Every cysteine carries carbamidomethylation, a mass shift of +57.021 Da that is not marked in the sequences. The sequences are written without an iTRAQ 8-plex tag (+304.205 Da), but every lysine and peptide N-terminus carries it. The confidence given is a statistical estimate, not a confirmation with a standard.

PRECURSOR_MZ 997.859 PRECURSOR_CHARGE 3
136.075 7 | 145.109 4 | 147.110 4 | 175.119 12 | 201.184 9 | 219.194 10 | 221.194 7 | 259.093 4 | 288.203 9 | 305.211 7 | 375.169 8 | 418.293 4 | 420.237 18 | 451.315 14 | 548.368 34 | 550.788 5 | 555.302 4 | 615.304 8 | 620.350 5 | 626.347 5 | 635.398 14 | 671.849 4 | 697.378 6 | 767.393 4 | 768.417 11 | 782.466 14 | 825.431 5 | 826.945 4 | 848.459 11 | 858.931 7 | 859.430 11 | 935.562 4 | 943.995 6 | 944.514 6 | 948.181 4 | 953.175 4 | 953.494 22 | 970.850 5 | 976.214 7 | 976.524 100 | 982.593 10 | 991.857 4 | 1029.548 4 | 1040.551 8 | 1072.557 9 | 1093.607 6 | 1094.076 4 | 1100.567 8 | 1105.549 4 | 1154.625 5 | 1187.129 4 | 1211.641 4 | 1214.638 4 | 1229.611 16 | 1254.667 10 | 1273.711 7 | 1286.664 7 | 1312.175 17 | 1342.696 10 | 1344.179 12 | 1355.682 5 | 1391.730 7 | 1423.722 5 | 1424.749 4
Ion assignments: 175.119 -> y1+ | 288.203 -> y2+ | 305.211 -> tag ion | 420.237 -> b1+ | 620.350 -> b3+ | 848.459 -> b5+ | 943.995 -> b14++ | 976.524 -> precursor-CH4SO+++ | 991.857 -> precursor-H2O+++ | 1040.551 -> y18-CH4SO++ | 1072.557 -> y18++ | 1105.549 -> y9+ | 1214.638 -> b19++ | 1254.667 -> y22-CH4SO++ | 1286.664 -> y22++ | 1344.179 -> b21-NH3++
Proposed sequence: DSILDIQLQEVRGDAVELEEM[Oxidation]LR (probable)
Mods: oxidation on M21; Formula: C120[13C]7H215N34[15N]O45S; Theoretical neutral mass: 2990.5537 Da; Backbone bonds with an ion: 7 of 22; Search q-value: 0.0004; From protein: Uncharacterized protein (PTTT1_LOCUS46461, A0A8J9SHI5); Position in protein: 210-232; Protein's organism: Phaeodactylum tricornutum; Residues the ladder does not order: S2-I3, L4-D5, I6-D14, A15-E19, E20-M21

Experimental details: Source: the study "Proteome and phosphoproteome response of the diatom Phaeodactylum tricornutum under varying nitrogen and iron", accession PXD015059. Species sampled: Phaeodactylum tricornutum. Conditions of this sample: material: cells. Digest: trypsin. The instrument in this experiment was LTQ Orbitrap Velos.